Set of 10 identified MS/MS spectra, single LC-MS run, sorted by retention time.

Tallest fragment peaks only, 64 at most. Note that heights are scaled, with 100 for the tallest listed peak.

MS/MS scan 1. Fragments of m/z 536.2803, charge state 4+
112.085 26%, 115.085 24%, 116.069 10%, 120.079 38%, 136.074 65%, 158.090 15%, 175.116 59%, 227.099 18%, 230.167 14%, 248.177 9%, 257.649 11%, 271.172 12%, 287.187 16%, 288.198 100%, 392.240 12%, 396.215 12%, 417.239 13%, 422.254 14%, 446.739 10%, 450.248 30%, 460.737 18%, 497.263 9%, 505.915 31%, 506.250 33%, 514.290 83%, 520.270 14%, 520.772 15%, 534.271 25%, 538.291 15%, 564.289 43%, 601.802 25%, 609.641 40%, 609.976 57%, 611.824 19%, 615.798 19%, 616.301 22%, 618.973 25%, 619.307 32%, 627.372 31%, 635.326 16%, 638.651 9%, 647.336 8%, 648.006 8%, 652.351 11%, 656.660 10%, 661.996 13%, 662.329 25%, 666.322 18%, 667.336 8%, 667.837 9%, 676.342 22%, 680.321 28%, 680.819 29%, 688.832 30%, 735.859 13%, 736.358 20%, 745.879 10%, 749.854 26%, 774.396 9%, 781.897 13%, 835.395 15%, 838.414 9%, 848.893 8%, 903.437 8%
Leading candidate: (tmt)-GYNAREFYERLPELR
ID confidence: confident, 99%
Calculated monoisotopic mass: 2141.1221 Da
Annotation: 175.116 [y1], 288.198 [y2], 417.239 [y3], 514.290 [y4], 257.649 [y4²⁺], 627.372 [y5], 392.240 [y6²⁺], 538.291 [y8²⁺], 611.824 [y9²⁺], 676.342 [y10²⁺], 619.307 [y14³⁺], 287.187 [b1], 450.248 [b2], 564.289 [b3], 635.326 [b4], 396.215 [b5²⁺], 460.737 [b6²⁺], 534.271 [b7²⁺], 615.798 [b8²⁺], 680.321 [b9²⁺], 505.915 [b10³⁺], 618.973 [b13³⁺], 656.660 [b14³⁺], 158.090 [y1-NH3], 271.172 [y2-NH3], 497.263 [y4-NH3], 667.336 [y10-H2O²⁺], 667.837 [y10-NH3²⁺], 745.879 [y11-NH3²⁺], 838.414 [y13-NH3²⁺], 774.396 [b5-NH3], 903.437 [b6-NH3], 749.854 [b10-NH3²⁺], 422.254 [a2], 227.099 [internal PE], 112.085 [immonium R-NH3], 120.079 [immonium F], 136.074 [immonium Y], 230.167 [whole tag], 506.250 [b10³⁺+i], 616.301 [b8²⁺+i], 680.819 [b9²⁺+i]

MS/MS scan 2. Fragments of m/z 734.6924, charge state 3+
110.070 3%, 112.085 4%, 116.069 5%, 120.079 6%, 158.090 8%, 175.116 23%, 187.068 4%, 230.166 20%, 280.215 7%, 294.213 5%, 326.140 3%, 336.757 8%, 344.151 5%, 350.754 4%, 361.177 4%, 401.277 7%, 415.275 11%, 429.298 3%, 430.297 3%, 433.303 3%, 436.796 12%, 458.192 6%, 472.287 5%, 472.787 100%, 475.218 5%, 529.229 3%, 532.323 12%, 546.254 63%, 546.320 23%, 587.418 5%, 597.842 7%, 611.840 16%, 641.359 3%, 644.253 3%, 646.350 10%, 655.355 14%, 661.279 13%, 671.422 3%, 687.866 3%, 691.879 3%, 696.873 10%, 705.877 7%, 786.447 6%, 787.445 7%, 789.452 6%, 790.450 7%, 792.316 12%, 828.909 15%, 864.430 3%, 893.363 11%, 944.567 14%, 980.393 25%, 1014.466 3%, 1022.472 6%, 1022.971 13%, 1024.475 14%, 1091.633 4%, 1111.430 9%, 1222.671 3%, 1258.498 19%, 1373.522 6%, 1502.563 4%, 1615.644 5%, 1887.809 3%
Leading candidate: (tmt)-K(tmt)LEDFMSTMDANGER
ID confidence: confident, 99%
Calculated monoisotopic mass: 2201.0862 Da
Annotation: 175.116 [y1], 361.177 [y3], 475.218 [y4], 546.254 [y5], 661.279 [y6], 792.316 [y7], 893.363 [y8], 980.393 [y9], 1111.430 [y10], 1258.498 [y11], 1373.522 [y12], 1502.563 [y13], 1615.644 [y14], 587.418 [b1], 294.213 [b1²⁺], 350.754 [b2²⁺], 415.275 [b3²⁺], 944.567 [b4], 472.787 [b4²⁺], 1091.633 [b5], 546.320 [b5²⁺], 1222.671 [b6], 611.840 [b6²⁺], 655.355 [b7²⁺], 705.877 [b8²⁺], 828.909 [b10²⁺], 864.430 [b11²⁺], 158.090 [y1-NH3], 344.151 [y3-NH3], 458.192 [y4-NH3], 529.229 [y5-NH3], 644.253 [y6-NH3], 646.350 [b7-H2O²⁺], 696.873 [b8-H2O²⁺], 187.068 [internal DA], 112.085 [immonium R-NH3], 120.079 [immonium F], 230.166 [whole tag]

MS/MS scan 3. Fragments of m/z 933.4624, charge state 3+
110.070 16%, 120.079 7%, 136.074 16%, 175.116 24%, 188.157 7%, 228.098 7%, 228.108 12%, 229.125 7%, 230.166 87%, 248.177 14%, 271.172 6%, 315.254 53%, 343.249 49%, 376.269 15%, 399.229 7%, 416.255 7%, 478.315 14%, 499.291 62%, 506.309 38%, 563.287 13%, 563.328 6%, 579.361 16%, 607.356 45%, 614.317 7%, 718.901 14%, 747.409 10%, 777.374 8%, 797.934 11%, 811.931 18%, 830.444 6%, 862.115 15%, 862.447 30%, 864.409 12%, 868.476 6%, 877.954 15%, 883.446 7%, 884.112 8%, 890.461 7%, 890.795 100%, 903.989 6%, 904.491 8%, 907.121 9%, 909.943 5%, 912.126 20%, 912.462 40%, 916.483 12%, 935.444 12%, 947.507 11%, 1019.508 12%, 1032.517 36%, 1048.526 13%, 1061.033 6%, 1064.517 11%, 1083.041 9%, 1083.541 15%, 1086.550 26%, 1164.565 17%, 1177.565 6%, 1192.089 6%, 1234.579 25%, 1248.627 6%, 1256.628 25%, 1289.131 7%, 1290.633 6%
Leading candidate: (tmt)-IYTPM(ox)EYK(tmt)GELASYDM(ox)QLR
ID confidence: fairly confident, 90%
Calculated monoisotopic mass: 2797.4072 Da
Annotation: 175.116 [y1], 416.255 [y3], 563.287 [y4], 343.249 [b1], 506.309 [b2], 607.356 [b3], 1061.033 [b14²⁺], 271.172 [y2-NH3], 399.229 [y3-NH3], 499.291 [y4-CH4SO], 614.317 [y5-CH4SO], 777.374 [y6-CH4SO], 864.409 [y7-CH4SO], 935.444 [y8-CH4SO], 1048.526 [y9-CH4SO], 1177.565 [y10-CH4SO], 1234.579 [y11-CH4SO], 916.483 [b6-CH4SO], 315.254 [a1], 478.315 [a2], 579.361 [a3], 912.126 [precursor-CH4SO³⁺], 136.074 [immonium Y], 230.166 [whole tag], 912.462 [precursor-CH4SO³⁺+i]

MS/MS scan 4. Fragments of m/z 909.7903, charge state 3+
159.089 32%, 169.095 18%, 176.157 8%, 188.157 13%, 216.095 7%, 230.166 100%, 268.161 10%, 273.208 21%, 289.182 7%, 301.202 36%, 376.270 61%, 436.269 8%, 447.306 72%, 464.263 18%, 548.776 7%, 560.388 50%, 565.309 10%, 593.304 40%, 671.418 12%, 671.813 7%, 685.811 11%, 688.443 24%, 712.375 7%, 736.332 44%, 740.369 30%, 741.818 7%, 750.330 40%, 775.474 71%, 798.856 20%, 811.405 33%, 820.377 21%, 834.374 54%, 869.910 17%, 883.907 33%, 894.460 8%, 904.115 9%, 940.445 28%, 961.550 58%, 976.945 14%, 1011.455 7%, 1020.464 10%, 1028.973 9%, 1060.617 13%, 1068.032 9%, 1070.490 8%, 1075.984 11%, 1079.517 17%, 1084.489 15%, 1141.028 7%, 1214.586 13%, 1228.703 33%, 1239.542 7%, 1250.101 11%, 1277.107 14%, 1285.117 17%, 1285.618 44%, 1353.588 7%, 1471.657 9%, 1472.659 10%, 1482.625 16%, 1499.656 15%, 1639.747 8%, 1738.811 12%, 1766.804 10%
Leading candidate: (tmt)-AYEFAERC(cam)NEPAVWSQLAK(tmt)
ID confidence: confident, 99%
Calculated monoisotopic mass: 2726.3892 Da
Annotation: 376.270 [y1], 447.306 [y2], 560.388 [y3], 688.443 [y4], 775.474 [y5], 961.550 [y6], 1060.617 [y7], 1228.703 [y9], 894.460 [y13²⁺], 1068.032 [y16²⁺], 301.202 [b1], 464.263 [b2], 593.304 [b3], 740.369 [b4], 811.405 [b5], 940.445 [b6], 548.776 [b7²⁺], 685.811 [b9²⁺], 1499.656 [b10], 750.330 [b10²⁺], 798.856 [b11²⁺], 834.374 [b12²⁺], 1766.804 [b13], 883.907 [b13²⁺], 976.945 [b14²⁺], 1020.464 [b15²⁺], 1084.489 [b16²⁺], 1141.028 [b17²⁺], 671.418 [y4-NH3], 1079.517 [b7-NH3], 1239.542 [b8-NH3], 1353.588 [b9-NH3], 1482.625 [b10-NH3], 741.818 [b10-NH3²⁺], 1011.455 [b15-H2O²⁺], 1075.984 [b16-NH3²⁺], 273.208 [a1], 436.269 [a2], 565.309 [a3], 712.375 [a4], 1471.657 [a10], 1738.811 [a13], 904.115 [precursor-NH3³⁺], 169.095 [internal PA], 216.095 [internal SQ], 268.161 [internal PAV], 159.089 [immonium W], 230.166 [whole tag], 1472.659 [a10+i]

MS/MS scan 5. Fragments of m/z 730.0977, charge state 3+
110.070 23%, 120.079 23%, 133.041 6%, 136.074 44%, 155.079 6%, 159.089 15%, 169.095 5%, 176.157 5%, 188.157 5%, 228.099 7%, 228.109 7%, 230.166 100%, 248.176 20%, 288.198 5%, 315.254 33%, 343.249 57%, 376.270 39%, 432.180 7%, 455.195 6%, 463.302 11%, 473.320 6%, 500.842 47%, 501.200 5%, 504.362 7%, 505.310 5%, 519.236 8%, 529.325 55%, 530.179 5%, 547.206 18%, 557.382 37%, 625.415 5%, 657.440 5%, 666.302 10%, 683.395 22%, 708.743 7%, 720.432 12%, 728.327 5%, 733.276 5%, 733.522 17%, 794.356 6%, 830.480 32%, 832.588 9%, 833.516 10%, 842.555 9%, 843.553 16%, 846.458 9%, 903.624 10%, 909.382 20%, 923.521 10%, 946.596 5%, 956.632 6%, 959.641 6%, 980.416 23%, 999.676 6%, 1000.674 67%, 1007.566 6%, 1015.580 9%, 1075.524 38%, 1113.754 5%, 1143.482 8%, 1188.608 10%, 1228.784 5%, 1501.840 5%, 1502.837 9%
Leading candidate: (tmt)-IWPGYNDLPAVK(tmt)K(tmt)
ID confidence: confident, 99%
Calculated monoisotopic mass: 2187.3024 Da
Annotation: 376.270 [y1], 733.522 [y2], 832.588 [y3], 903.624 [y4], 1000.674 [y5], 500.842 [y5²⁺], 1113.754 [y6], 557.382 [y6²⁺], 1228.784 [y7], 830.480 [y11²⁺], 923.521 [y12²⁺], 343.249 [b1], 529.325 [b2], 683.395 [b4], 846.458 [b5], 1075.524 [b7], 1188.608 [b8], 315.254 [a1], 155.079 [internal PG], 169.095 [internal PA], 432.180 [internal PGYN], 547.206 [internal PGYND], 625.415 [internal PAVK(tmt)], 136.074 [immonium Y], 159.089 [immonium W], 230.166 [whole tag]

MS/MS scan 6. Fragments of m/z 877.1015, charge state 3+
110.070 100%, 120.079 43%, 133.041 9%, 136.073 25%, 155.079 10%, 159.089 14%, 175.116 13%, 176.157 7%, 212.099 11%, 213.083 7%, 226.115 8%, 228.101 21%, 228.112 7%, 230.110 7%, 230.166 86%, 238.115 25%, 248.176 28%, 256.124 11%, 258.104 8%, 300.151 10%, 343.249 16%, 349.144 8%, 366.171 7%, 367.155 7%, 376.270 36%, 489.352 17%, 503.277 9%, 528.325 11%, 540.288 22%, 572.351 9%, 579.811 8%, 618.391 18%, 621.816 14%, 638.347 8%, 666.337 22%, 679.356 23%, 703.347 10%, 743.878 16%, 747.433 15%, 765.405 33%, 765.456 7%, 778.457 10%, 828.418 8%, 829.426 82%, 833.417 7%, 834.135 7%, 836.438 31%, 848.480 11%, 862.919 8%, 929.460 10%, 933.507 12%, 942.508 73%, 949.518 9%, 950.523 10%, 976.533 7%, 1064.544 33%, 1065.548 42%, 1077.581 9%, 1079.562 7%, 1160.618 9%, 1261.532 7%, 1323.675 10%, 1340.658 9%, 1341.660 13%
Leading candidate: (tmt)-INAWDLHYYM(ox)TQTEELK(tmt)
ID confidence: confident, 99%
Calculated monoisotopic mass: 2628.3300 Da
Annotation: 376.270 [y1], 489.352 [y2], 618.391 [y3], 747.433 [y4], 848.480 [y5], 976.533 [y6], 1077.581 [y7], 343.249 [b1], 528.325 [b3], 829.426 [b5], 942.508 [b6], 1079.562 [b7], 540.288 [b7²⁺], 621.816 [b8²⁺], 703.347 [b9²⁺], 1160.618 [y8-CH4SO], 1323.675 [y9-CH4SO], 212.099 [internal TQ-H2O], 230.110 [internal TQ], 366.171 [internal DLH], 110.070 [immonium H], 136.073 [immonium Y], 159.089 [immonium W], 230.166 [whole tag]

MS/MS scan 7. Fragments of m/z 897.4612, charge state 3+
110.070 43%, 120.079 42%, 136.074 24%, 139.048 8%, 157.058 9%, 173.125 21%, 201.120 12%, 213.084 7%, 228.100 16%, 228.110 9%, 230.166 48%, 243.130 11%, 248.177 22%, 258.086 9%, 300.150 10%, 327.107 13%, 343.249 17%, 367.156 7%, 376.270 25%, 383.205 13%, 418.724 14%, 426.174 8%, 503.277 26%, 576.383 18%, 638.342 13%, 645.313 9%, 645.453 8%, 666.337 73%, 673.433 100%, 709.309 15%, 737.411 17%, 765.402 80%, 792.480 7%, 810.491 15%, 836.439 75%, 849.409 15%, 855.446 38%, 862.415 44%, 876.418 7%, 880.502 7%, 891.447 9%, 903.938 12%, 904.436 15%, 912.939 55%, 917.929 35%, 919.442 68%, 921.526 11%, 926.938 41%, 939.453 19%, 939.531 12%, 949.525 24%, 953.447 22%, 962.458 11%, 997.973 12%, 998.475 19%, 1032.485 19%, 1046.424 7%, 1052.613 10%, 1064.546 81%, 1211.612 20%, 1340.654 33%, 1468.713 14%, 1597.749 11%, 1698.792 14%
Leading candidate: (tmt)-TC(cam)M(ox)APLPC(cam)SVYLIEHPSLK(tmt)
ID confidence: fairly confident, 90%
Calculated monoisotopic mass: 2689.4047 Da
Annotation: 376.270 [y1], 576.383 [y3], 673.433 [y4], 810.491 [y5], 939.531 [y6], 1052.613 [y7], 709.309 [b4], 919.442 [b6], 792.480 [y5-H2O], 921.526 [y6-H2O], 645.313 [b4-CH4SO], 855.446 [b6-CH4SO], 998.475 [b7-H2O], 891.447 [a6], 110.070 [immonium H], 136.074 [immonium Y], 230.166 [whole tag]

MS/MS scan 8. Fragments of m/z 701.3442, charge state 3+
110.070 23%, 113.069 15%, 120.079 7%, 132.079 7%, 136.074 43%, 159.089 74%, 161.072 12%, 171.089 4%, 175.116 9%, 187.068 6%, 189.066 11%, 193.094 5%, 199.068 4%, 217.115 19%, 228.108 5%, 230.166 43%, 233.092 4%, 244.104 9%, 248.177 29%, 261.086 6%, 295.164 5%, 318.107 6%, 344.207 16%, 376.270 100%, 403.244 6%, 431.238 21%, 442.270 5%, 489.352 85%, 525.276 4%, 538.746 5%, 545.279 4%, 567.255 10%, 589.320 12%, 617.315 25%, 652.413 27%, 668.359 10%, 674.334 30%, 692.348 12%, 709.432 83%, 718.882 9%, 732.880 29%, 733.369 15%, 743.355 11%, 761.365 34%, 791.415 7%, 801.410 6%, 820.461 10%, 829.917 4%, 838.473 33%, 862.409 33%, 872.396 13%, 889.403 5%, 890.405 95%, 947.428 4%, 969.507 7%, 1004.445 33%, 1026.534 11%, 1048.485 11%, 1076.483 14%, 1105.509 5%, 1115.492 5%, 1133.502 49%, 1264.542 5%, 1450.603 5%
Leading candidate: (tmt)-NSWGSEWGMEGYIK(tmt)
ID confidence: confident, 99%
Calculated monoisotopic mass: 2101.0345 Da
Annotation: 376.270 [y1], 489.352 [y2], 652.413 [y3], 709.432 [y4], 838.473 [y5], 969.507 [y6], 1026.534 [y7], 743.355 [y11²⁺], 344.207 [b1], 431.238 [b2], 617.315 [b3], 674.334 [b4], 761.365 [b5], 890.405 [b6], 1076.483 [b7], 1133.502 [b8], 1264.542 [b9], 1450.603 [b11], 820.461 [y5-H2O], 872.396 [b6-H2O], 1115.492 [b8-H2O], 403.244 [a2], 589.320 [a3], 733.369 [a5], 862.409 [a6], 1048.485 [a7], 1105.509 [a8], 161.072 [internal GM-CO], 187.068 [internal EG], 189.066 [internal GM], 233.092 [internal ME-CO], 244.104 [internal WG], 261.086 [internal ME], 318.107 [internal GME], 136.074 [immonium Y], 159.089 [immonium W], 230.166 [whole tag]

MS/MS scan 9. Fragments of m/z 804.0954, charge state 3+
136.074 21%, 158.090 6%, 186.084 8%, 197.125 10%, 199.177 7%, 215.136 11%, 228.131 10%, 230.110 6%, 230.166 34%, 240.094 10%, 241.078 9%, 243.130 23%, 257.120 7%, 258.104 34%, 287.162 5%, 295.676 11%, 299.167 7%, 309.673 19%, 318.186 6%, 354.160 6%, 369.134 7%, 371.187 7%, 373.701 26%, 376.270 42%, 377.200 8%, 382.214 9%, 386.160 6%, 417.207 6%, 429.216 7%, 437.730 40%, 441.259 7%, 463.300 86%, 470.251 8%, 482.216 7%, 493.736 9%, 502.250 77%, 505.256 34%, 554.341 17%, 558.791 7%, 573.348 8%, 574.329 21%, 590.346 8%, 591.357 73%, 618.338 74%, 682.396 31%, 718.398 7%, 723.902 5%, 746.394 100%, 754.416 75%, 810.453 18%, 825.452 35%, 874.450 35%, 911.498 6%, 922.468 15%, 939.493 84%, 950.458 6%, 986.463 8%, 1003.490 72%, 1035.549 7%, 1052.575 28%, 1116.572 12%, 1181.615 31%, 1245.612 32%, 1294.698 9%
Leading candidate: (tmt)-M(ox)QLQQELELLNAYQSK(tmt)
ID confidence: confident, 99%
Calculated monoisotopic mass: 2409.2979 Da
Annotation: 376.270 [y1], 463.300 [y2], 591.357 [y3], 754.416 [y4], 825.452 [y5], 939.493 [y6], 470.251 [y6²⁺], 1052.575 [y7], 1294.698 [y9], 377.200 [b1], 505.256 [b2], 618.338 [b3], 746.394 [b4], 874.450 [b5], 1003.490 [b6], 1116.572 [b7], 1245.612 [b8], 573.348 [y3-H2O], 574.329 [y3-NH3], 922.468 [y6-NH3], 1035.549 [y7-NH3], 441.259 [b2-CH4SO], 554.341 [b3-CH4SO], 682.396 [b4-CH4SO], 810.453 [b5-CH4SO], 986.463 [b6-NH3], 1181.615 [b8-CH4SO], 590.346 [a3], 718.398 [a4], 158.090 [internal NA-CO], 186.084 [internal NA], 215.136 [internal EL-CO], 228.131 [internal LN], 230.110 [internal QE-CO], 240.094 [internal QE-H2O], 243.130 [internal EL], 257.120 [internal QQ], 258.104 [internal QE], 299.167 [internal LNA], 371.187 [internal QEL], 386.160 [internal QQE], 136.074 [immonium Y], 230.166 [whole tag]

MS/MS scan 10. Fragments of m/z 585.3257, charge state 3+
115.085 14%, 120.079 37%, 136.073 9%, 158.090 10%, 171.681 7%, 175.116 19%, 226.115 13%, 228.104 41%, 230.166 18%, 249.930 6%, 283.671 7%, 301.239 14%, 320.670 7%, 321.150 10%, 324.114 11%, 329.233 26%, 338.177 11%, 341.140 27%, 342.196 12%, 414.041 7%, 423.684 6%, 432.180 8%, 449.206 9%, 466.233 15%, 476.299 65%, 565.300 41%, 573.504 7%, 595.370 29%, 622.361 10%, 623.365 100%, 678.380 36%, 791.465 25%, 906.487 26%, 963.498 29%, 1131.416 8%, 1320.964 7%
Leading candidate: (tmt)-VFFPQDLLVQYR
ID confidence: confident, 99%
Calculated monoisotopic mass: 1752.9766 Da
Annotation: 175.116 [y1], 338.177 [y2], 466.233 [y3], 565.300 [y4], 678.380 [y5], 791.465 [y6], 906.487 [y7], 329.233 [b1], 476.299 [b2], 623.365 [b3], 963.498 [b6], 158.090 [y1-NH3], 321.150 [y2-NH3], 449.206 [y3-NH3], 301.239 [a1], 595.370 [a3], 226.115 [internal PQ], 341.140 [internal PQD], 342.196 [internal DLL], 120.079 [immonium F], 136.073 [immonium Y], 230.166 [whole tag]

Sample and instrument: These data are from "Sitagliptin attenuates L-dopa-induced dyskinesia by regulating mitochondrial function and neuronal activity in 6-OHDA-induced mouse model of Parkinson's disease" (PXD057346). Organism of origin: Mus musculus. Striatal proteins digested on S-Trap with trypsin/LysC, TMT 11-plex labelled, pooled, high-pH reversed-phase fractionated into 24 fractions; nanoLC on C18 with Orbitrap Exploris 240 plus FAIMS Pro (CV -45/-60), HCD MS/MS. Recorded for this sample: run type: fraction series; material: striatum; mixed conditions: vehicle + L-dopa and sitagliptin + L-dopa; fraction: fraction 03. Proteins were digested with trypsin. Data were collected with HCD fragmentation on Orbitrap Exploris 240.